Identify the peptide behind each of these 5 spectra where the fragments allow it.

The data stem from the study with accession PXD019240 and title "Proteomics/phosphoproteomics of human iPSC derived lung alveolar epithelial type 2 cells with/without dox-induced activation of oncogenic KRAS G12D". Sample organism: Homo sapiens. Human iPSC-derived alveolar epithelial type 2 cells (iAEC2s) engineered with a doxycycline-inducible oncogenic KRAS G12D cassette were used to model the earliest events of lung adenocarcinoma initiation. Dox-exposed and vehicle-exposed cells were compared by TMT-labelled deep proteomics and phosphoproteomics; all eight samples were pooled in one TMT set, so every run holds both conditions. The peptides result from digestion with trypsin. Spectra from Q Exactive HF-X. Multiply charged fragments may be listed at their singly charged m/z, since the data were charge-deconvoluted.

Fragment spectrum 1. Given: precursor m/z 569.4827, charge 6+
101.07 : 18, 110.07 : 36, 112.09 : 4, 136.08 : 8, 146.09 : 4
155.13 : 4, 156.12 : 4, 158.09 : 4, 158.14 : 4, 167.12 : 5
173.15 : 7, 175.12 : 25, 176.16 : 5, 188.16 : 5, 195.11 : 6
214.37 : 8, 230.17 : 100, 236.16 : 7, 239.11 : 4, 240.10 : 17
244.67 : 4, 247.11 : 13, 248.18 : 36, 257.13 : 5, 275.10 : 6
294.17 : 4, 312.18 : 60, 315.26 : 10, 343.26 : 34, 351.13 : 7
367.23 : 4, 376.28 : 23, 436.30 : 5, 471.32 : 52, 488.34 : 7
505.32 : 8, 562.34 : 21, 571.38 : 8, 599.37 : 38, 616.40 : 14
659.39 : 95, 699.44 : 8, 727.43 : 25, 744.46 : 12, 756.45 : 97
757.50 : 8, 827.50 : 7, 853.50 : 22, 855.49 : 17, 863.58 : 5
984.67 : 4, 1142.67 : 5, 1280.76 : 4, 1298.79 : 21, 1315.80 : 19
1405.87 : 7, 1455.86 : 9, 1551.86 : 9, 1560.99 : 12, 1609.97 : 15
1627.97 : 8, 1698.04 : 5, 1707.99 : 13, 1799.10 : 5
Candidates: unknown

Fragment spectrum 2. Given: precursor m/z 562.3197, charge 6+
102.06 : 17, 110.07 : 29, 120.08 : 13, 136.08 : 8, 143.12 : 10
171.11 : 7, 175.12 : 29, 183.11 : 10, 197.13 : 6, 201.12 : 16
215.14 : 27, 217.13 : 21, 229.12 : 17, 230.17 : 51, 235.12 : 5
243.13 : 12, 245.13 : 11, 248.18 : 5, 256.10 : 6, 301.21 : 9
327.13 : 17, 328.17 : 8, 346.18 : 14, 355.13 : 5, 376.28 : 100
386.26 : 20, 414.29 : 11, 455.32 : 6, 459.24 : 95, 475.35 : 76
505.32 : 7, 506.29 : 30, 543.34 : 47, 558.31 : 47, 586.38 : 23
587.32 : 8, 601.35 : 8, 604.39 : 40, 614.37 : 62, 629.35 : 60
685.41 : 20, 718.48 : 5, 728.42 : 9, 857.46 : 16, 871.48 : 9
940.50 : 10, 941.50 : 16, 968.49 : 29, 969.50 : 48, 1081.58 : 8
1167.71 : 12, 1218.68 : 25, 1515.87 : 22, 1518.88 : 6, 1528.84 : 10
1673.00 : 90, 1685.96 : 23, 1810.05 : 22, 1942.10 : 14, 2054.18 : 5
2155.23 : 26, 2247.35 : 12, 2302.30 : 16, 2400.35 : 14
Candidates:
1. [TMT6plex]-GGDVAVELPFTLMHPK[TMT6plex]PK[TMT6plex]EEPPHR	99%
PTMs: a TMT 6/10/11-plex tag on the N-terminus, a TMT 6/10/11-plex tag on K16 and a TMT 6/10/11-plex tag on K18 | Monoisotopic mass: 3367.8683 Da | Intensity explained: 43% | Species: Homo sapiens
Marked peaks:
102.06 : 17 immonium E, 110.07 : 29 immonium H, 120.08 : 13 immonium F, 136.08 : 8 ?, 143.12 : 10 ?
171.11 : 7 ?, 175.12 : 29 y1, 183.11 : 10 ?, 197.13 : 6 ?, 201.12 : 16 ?
215.14 : 27 ?, 217.13 : 21 ?, 229.12 : 17 ?, 230.17 : 51 intact tag, 235.12 : 5 ?
243.13 : 12 ?, 245.13 : 11 ?, 248.18 : 5 ?, 256.10 : 6 ?, 301.21 : 9 ?
327.13 : 17 ?, 328.17 : 8 internal PFT-H2O, 346.18 : 14 internal PFT, 355.13 : 5 ?, 376.28 : 100 ?
386.26 : 20 ?, 414.29 : 11 ?, 455.32 : 6 ?, 459.24 : 95 b3, 475.35 : 76 ?
505.32 : 7 ?, 506.29 : 30 y4, 543.34 : 47 ?, 558.31 : 47 b4, 586.38 : 23 ?
587.32 : 8 ?, 601.35 : 8 a5, 604.39 : 40 ?, 614.37 : 62 ?, 629.35 : 60 b5
685.41 : 20 ?, 718.48 : 5 ?, 728.42 : 9 b6, 857.46 : 16 b7, 871.48 : 9 ?
940.50 : 10 ?, 941.50 : 16 ?, 968.49 : 29 ?, 969.50 : 48 ?, 1081.58 : 8 ?
1167.71 : 12 internal PK[TMT6plex]PK[TMT6plex]EE, 1218.68 : 25 y8, 1515.87 : 22 ?, 1518.88 : 6 ?, 1528.84 : 10 ?
1673.00 : 90 y10, 1685.96 : 23 ?, 1810.05 : 22 y11, 1942.10 : 14 ?, 2054.18 : 5 y13
2155.23 : 26 y14, 2247.35 : 12 ?, 2302.30 : 16 y15, 2400.35 : 14 ?

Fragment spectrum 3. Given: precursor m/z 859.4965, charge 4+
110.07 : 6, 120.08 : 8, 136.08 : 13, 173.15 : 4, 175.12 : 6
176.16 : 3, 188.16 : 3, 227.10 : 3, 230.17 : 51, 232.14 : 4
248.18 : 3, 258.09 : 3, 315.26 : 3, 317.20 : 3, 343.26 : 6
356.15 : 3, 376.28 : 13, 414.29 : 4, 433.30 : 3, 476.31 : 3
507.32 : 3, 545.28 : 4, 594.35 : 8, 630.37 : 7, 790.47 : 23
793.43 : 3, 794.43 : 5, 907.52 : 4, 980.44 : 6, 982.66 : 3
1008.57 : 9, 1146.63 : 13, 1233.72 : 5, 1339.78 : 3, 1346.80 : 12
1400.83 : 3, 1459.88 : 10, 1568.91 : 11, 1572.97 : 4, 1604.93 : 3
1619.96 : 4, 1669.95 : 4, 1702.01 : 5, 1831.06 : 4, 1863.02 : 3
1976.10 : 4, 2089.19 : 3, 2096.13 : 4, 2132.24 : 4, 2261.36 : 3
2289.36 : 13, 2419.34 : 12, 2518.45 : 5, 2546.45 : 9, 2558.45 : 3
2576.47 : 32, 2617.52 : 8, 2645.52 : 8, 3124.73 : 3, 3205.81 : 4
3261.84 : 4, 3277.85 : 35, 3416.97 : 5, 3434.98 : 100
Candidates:
1. [TMT6plex]-SLEETSK[TMT6plex]LIIEETK[TMT6plex]PC[Carbamidomethyl]VPVSMK[TMT6plex]	99%
PTMs: a TMT 6/10/11-plex tag on the N-terminus, a TMT 6/10/11-plex tag on K7, a TMT 6/10/11-plex tag on K14, carbamidomethylation on C16 and a TMT 6/10/11-plex tag on K22 | Monoisotopic mass: 3433.9587 Da | Intensity explained: 57% | Species: Homo sapiens
Marked peaks:
110.07 : 6 ?, 120.08 : 8 ?, 136.08 : 13 ?, 173.15 : 4 ?, 175.12 : 6 ?
176.16 : 3 ?, 188.16 : 3 ?, 227.10 : 3 ?, 230.17 : 51 intact tag, 232.14 : 4 ?
248.18 : 3 ?, 258.09 : 3 ?, 315.26 : 3 ?, 317.20 : 3 b1, 343.26 : 6 ?
356.15 : 3 ?, 376.28 : 13 y1, 414.29 : 4 ?, 433.30 : 3 ?, 476.31 : 3 ?
507.32 : 3 y2, 545.28 : 4 ?, 594.35 : 8 y3, 630.37 : 7 ?, 790.47 : 23 y5
793.43 : 3 ?, 794.43 : 5 ?, 907.52 : 4 b12-NH3++, 980.44 : 6 ?, 982.66 : 3 ?
1008.57 : 9 ?, 1146.63 : 13 y8, 1233.72 : 5 b7, 1339.78 : 3 ?, 1346.80 : 12 b8
1400.83 : 3 ?, 1459.88 : 10 b9, 1568.91 : 11 ?, 1572.97 : 4 b10, 1604.93 : 3 y10
1619.96 : 4 ?, 1669.95 : 4 ?, 1702.01 : 5 b11, 1831.06 : 4 b12, 1863.02 : 3 y12
1976.10 : 4 y13, 2089.19 : 3 y14, 2096.13 : 4 ?, 2132.24 : 4 ?, 2261.36 : 3 a14
2289.36 : 13 b14, 2419.34 : 12 ?, 2518.45 : 5 a16, 2546.45 : 9 b16, 2558.45 : 3 ?
2576.47 : 32 ?, 2617.52 : 8 a17, 2645.52 : 8 b17, 3124.73 : 3 ?, 3205.81 : 4 ?
3261.84 : 4 ?, 3277.85 : 35 ?, 3416.97 : 5 ?, 3434.98 : 100 precursor

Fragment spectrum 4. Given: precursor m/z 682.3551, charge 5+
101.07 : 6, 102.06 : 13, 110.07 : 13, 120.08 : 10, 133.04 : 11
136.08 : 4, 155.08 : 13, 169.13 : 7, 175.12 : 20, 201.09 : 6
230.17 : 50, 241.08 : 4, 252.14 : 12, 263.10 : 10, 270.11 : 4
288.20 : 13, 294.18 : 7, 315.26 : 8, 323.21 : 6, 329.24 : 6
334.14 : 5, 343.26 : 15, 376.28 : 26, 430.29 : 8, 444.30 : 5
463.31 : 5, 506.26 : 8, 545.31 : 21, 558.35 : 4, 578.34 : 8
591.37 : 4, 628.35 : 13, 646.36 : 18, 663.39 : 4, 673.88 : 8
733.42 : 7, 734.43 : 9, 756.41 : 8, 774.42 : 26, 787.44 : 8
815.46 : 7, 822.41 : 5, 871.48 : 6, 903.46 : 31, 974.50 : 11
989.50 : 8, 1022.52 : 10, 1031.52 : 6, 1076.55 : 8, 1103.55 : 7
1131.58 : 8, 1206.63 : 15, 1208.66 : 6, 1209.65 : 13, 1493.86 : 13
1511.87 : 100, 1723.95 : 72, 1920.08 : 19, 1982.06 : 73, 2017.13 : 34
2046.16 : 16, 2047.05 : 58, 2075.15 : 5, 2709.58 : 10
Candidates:
1. [TMT6plex]-VTDTQEAEC[Carbamidomethyl]AGPPVPDPK[TMT6plex]NQHSQSK[TMT6plex]	99%
PTMs: a TMT 6/10/11-plex tag on the N-terminus, carbamidomethylation on C9, a TMT 6/10/11-plex tag on K18 and a TMT 6/10/11-plex tag on K25 | Monoisotopic mass: 3406.7396 Da | Intensity explained: 58% | Species: Homo sapiens
Marked peaks:
101.07 : 6 immonium Q, 102.06 : 13 immonium E, 110.07 : 13 immonium H, 120.08 : 10 ?, 133.04 : 11 immonium C(cam)
136.08 : 4 ?, 155.08 : 13 internal GP, 169.13 : 7 ?, 175.12 : 20 ?, 201.09 : 6 internal EA
230.17 : 50 intact tag, 241.08 : 4 ?, 252.14 : 12 internal GPP, 263.10 : 10 ?, 270.11 : 4 ?
288.20 : 13 ?, 294.18 : 7 internal PPV, 315.26 : 8 ?, 323.21 : 6 ?, 329.24 : 6 b1
334.14 : 5 ?, 343.26 : 15 ?, 376.28 : 26 y1, 430.29 : 8 b2, 444.30 : 5 ?
463.31 : 5 y2, 506.26 : 8 internal PPVPD, 545.31 : 21 b3, 558.35 : 4 ?, 578.34 : 8 ?
591.37 : 4 y3, 628.35 : 13 b4-H2O, 646.36 : 18 b4, 663.39 : 4 ?, 673.88 : 8 ?
733.42 : 7 ?, 734.43 : 9 ?, 756.41 : 8 b5-H2O, 774.42 : 26 b5, 787.44 : 8 ?
815.46 : 7 y5, 822.41 : 5 ?, 871.48 : 6 ?, 903.46 : 31 b6, 974.50 : 11 b7
989.50 : 8 ?, 1022.52 : 10 ?, 1031.52 : 6 ?, 1076.55 : 8 ?, 1103.55 : 7 b8
1131.58 : 8 ?, 1206.63 : 15 ?, 1208.66 : 6 ?, 1209.65 : 13 ?, 1493.86 : 13 y9-H2O
1511.87 : 100 y9, 1723.95 : 72 y11, 1920.08 : 19 y13, 1982.06 : 73 ?, 2017.13 : 34 y14
2046.16 : 16 ?, 2047.05 : 58 ?, 2075.15 : 5 ?, 2709.58 : 10 ?

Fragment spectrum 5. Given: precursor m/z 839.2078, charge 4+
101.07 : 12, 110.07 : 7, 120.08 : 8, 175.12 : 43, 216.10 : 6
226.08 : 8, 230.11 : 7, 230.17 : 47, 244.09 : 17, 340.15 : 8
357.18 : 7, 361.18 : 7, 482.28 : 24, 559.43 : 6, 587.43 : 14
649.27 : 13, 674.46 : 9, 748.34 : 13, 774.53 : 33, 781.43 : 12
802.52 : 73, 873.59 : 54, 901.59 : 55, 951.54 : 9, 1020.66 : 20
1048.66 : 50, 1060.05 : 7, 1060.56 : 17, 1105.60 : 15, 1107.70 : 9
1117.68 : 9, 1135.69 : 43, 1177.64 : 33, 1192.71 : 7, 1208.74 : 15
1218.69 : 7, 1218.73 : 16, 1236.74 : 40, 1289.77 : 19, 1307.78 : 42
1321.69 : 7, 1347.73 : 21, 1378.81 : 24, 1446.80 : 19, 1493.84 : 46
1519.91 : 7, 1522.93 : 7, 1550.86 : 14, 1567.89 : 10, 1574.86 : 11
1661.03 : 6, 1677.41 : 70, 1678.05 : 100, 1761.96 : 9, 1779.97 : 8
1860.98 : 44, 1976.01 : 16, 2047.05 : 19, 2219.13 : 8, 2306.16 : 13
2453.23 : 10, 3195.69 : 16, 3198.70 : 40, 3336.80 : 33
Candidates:
1. [TMT6plex]-K[TMT6plex]SQVFSTAADGQTQVEIK[TMT6plex]VC[Carbamidomethyl]QGER	99%
PTMs: a TMT 6/10/11-plex tag on the N-terminus, a TMT 6/10/11-plex tag on K1, a TMT 6/10/11-plex tag on K18 and carbamidomethylation on C20 | Monoisotopic mass: 3352.8018 Da | Intensity explained: 74% | Species: Homo sapiens
Marked peaks:
101.07 : 12 immonium Q, 110.07 : 7 ?, 120.08 : 8 immonium F, 175.12 : 43 y1, 216.10 : 6 internal SQ
226.08 : 8 ?, 230.11 : 7 internal QT, 230.17 : 47 intact tag, 244.09 : 17 internal ADG, 340.15 : 8 ?
357.18 : 7 internal QVE, 361.18 : 7 y3, 482.28 : 24 ?, 559.43 : 6 a1, 587.43 : 14 b1
649.27 : 13 y5, 674.46 : 9 b2, 748.34 : 13 y6, 774.53 : 33 a3, 781.43 : 12 ?
802.52 : 73 b3, 873.59 : 54 a4, 901.59 : 55 b4, 951.54 : 9 ?, 1020.66 : 20 a5
1048.66 : 50 b5, 1060.05 : 7 ?, 1060.56 : 17 ?, 1105.60 : 15 y7, 1107.70 : 9 a6
1117.68 : 9 b6-H2O, 1135.69 : 43 b6, 1177.64 : 33 ?, 1192.71 : 7 ?, 1208.74 : 15 a7
1218.69 : 7 y8, 1218.73 : 16 b7-H2O, 1236.74 : 40 b7, 1289.77 : 19 b8-H2O, 1307.78 : 42 b8
1321.69 : 7 ?, 1347.73 : 21 y9, 1378.81 : 24 b9, 1446.80 : 19 y10, 1493.84 : 46 b10
1519.91 : 7 ?, 1522.93 : 7 ?, 1550.86 : 14 b11, 1567.89 : 10 ?, 1574.86 : 11 y11
1661.03 : 6 ?, 1677.41 : 70 precursor++, 1678.05 : 100 ?, 1761.96 : 9 b13-H2O, 1779.97 : 8 b13
1860.98 : 44 y14, 1976.01 : 16 y15, 2047.05 : 19 y16, 2219.13 : 8 y18, 2306.16 : 13 y19
2453.23 : 10 y20, 3195.69 : 16 ?, 3198.70 : 40 ?, 3336.80 : 33 ?